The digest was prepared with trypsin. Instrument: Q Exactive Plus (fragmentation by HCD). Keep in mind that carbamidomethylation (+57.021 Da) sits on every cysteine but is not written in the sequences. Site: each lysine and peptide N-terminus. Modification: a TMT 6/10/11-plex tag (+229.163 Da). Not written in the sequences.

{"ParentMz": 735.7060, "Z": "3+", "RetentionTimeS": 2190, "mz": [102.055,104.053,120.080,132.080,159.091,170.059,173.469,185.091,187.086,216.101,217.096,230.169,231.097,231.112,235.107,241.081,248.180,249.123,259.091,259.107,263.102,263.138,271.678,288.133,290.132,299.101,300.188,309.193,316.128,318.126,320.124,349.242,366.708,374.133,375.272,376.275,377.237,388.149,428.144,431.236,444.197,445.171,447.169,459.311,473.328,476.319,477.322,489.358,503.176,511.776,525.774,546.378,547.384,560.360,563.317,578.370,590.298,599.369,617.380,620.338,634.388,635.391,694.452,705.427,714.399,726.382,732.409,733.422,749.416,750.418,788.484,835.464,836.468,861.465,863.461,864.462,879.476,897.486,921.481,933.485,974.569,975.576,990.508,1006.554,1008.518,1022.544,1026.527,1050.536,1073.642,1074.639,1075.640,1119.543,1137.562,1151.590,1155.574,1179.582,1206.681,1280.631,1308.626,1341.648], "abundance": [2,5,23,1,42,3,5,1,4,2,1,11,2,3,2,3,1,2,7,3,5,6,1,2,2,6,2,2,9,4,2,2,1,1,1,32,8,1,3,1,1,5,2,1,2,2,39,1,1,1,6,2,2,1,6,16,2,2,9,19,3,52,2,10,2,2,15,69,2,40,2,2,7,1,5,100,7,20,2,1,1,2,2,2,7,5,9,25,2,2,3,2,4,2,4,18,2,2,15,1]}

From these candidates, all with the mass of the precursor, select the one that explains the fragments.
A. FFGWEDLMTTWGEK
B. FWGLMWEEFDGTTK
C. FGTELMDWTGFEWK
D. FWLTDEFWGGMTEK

Candidate B. How many b and y ions match? 2 for A, 17 for B, 2 for C and 3 for D.

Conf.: 99%
Labelled peaks:
imm(E) 102.055
imm(M) 104.053
imm(F) 120.080
imm(W) 159.091
whole tag 230.169
int. EE-CO 231.097
int. FD-CO 235.107
int. EE-H2O 241.081
int. EE 259.091
int. FD 263.102
int. WE-CO 288.133
int. MW-CO 290.132
y4-H2O^2 309.193
int. WE 316.128
int. MW 318.126
int. FDG 320.124
a1 349.242
y5-H2O^2 366.708
y1 376.275
b1 377.237
int. WEE 445.171
int. MWE 447.169
y2-H2O 459.311
y2 477.322
y3-H2O 560.360
b2 563.317
y3 578.370
y4-H2O 617.380
b3 620.338
y4 635.391
a4 705.427
y5-H2O 732.409
b4 733.422
y5 750.418
a5 836.468
b5 864.462
y6-H2O 879.476
y6 897.486
y7-H2O 1008.518
a6 1022.544
y7 1026.527
b6 1050.536
y8-H2O 1137.562
a7 1151.590
y8 1155.574
b7 1179.582
a8 1280.631
b8 1308.626
y9 1341.648